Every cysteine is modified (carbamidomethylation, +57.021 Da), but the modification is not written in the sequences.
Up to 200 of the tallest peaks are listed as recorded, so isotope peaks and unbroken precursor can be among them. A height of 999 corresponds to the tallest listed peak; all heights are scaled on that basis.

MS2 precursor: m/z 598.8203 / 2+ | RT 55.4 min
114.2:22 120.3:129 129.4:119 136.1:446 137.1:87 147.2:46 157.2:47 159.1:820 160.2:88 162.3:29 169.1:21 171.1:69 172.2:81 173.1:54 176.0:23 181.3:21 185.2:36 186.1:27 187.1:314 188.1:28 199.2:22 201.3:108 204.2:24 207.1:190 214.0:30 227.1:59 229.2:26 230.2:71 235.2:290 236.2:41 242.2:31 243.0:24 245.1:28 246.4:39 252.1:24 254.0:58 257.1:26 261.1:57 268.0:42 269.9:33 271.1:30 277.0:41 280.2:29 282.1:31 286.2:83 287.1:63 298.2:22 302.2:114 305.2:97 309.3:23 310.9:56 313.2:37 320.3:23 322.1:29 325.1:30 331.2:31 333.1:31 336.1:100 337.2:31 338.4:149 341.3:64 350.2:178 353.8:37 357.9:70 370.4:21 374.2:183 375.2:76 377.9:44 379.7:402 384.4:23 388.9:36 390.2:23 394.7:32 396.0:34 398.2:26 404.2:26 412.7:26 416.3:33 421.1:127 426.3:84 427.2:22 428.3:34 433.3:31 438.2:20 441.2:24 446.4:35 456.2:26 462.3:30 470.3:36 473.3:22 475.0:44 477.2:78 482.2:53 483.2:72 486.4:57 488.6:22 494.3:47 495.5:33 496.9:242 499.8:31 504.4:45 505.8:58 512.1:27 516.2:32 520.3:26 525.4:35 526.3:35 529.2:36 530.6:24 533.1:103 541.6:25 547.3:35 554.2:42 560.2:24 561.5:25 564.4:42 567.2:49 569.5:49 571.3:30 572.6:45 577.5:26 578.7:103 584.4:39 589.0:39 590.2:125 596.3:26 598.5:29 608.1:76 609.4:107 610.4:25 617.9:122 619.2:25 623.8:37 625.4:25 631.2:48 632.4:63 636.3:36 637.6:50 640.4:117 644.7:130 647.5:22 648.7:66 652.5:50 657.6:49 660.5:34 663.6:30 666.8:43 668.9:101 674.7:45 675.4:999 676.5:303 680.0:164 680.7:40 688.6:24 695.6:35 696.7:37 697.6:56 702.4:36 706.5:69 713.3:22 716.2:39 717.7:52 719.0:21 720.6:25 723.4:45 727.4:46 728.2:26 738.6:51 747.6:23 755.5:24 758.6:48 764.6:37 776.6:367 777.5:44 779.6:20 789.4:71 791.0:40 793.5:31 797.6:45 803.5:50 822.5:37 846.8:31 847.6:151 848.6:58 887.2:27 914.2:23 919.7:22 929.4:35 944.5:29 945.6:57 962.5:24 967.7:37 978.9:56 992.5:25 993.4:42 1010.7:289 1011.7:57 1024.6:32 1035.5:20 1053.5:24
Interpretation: SVYATPGFLGGK
Conf.: confident
Formula: C56H85N13O16
Backbone bonds with an ion: 8 of 11
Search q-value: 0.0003
Residues the ladder does not order: S1-V2, P6-F8
Peak annotations:
120.3  F immonium
136.1  Y immonium
147.2  y1
159.1  a2
187.1  b2
204.2  y2
261.1  y3
338.4  y7²⁺
350.2  b3
374.2  y4
421.1  b4
590.2  prec-H2O²⁺
675.4  y7
676.5  y7 iso1
776.6  y8
777.5  y8 iso1
847.6  y9
848.6  y9 iso1
1010.7  y10
1011.7  y10 iso1

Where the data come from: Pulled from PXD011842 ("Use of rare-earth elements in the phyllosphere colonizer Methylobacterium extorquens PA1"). Sample origin: Methylorubrum extorquens PA1. Digestion protease: trypsin. Instrument: Orbitrap Fusion; fragmentation: HCD. The fragment scans are low resolution (about ±0.5 m/z).